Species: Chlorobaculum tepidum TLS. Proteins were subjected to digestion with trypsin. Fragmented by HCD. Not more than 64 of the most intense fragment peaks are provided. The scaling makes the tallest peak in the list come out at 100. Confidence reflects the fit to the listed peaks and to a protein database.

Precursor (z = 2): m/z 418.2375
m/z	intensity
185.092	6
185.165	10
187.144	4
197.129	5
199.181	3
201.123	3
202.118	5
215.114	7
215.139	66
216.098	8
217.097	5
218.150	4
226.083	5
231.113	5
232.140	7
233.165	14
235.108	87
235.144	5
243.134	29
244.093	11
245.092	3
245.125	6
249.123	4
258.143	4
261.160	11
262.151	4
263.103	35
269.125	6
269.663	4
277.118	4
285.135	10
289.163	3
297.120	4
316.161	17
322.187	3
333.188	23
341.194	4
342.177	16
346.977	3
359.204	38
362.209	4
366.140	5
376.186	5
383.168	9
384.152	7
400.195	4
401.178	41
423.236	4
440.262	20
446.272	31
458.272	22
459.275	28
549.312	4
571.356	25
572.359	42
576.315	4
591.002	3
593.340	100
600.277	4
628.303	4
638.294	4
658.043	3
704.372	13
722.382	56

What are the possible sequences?
IEFLTGR
Confidence: 0.99

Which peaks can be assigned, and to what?
232.140 y2
333.188 y3
446.272 y4
593.340 y5
722.382 y6
243.134 b2
215.114 y2-17
316.161 y3-17
576.315 y5-17
704.372 y6-18
215.139 a2
362.209 a3
Probable second peptide in the scan: DFLVPSR/2 at m/z 417.23, with y2 262.151, b2 263.103, y3 359.204, b3 376.186, y4 458.272, y5 571.356